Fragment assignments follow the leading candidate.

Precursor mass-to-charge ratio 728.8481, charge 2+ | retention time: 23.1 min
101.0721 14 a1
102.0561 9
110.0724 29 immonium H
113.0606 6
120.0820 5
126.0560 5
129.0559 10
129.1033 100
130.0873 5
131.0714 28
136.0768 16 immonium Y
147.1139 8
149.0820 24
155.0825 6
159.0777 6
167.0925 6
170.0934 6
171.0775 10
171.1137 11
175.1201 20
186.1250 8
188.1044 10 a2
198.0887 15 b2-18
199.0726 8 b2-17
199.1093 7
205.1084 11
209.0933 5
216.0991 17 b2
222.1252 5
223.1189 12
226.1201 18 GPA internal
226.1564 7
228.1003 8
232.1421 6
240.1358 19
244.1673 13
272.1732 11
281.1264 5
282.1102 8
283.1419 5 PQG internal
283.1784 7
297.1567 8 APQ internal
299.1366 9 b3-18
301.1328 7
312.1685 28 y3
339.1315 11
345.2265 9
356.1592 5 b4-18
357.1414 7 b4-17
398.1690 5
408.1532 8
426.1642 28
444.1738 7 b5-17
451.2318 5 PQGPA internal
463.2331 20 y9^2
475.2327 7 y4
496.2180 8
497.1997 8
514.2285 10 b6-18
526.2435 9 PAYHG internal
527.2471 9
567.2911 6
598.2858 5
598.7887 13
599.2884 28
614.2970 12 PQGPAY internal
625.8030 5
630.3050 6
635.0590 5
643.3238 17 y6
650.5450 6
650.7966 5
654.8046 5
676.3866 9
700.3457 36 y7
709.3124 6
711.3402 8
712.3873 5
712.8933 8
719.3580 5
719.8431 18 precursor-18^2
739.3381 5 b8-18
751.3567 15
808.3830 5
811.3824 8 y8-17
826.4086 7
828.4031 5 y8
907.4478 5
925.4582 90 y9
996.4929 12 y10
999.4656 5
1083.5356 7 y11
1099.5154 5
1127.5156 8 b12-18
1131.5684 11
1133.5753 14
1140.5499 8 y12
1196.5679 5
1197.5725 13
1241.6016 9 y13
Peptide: QSTGSAPQGPAYHGV [99%]
Chemical formula: C62H93N19O22
Calculated mass: 1455.6743 Da
Error: +5.1 ppm
Bond coverage: 10 of 14
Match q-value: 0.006
Protein: AT-rich interactive domain-containing protein 1A (ARID1A, O14497)
Protein positions: 1512-1526
Neutral mass: 1455.682 Da

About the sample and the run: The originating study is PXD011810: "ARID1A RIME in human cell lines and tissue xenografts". The sample under study is from Homo sapiens. The study identifies chromatin-bound proteins interacting with ARID1A, BRG1 and estrogen receptor alpha in MCF7 breast cancer cells, and with estrogen receptor alpha in ER-positive patient-derived xenografts, using RIME (rapid immunoprecipitation mass spectrometry of endogenous proteins). IgG pull-downs serve as controls, and xenograft samples were quantified by TMT-multiplexed qPLEX-RIME. Conditions of this sample: treatment: BRG1 immunoprecipitation; extract: chromatin-bound proteins (RIME); method: Q Exactive HF, data-dependent MS2, label-free. Digestion protease: trypsin. How were the ions fragmented? By HCD.